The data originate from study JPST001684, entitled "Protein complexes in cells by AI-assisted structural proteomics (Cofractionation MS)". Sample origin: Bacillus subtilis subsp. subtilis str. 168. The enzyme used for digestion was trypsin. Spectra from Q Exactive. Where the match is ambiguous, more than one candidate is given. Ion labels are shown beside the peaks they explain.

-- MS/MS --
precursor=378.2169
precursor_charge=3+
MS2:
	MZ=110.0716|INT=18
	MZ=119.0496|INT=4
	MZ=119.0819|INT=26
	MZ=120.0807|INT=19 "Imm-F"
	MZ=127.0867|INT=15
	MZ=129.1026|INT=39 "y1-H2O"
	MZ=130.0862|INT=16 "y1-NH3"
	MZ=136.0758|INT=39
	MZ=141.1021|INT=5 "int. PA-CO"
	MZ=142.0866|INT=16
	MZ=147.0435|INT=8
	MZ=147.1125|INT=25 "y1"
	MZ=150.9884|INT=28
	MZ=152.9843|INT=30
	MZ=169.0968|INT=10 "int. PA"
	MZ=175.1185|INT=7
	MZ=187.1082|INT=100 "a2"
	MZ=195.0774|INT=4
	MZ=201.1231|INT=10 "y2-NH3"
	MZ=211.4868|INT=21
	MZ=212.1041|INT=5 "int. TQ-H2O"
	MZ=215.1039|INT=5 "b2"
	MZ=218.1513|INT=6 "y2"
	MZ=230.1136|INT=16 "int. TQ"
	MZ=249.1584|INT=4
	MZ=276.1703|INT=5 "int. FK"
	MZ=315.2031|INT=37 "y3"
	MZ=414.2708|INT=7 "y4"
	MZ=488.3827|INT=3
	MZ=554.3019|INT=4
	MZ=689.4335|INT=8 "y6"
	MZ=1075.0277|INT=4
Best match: DVTQFKVPAK
ID confidence: confident
Elemental formula: C52H85N13O15 | Theoretical neutral mass: 1131.6288 Da | Bond coverage: 6 of 9 | Observed mass: 1131.629 Da | Residues whose order the peaks leave open: D1-V2, T3-Q4, F5-K6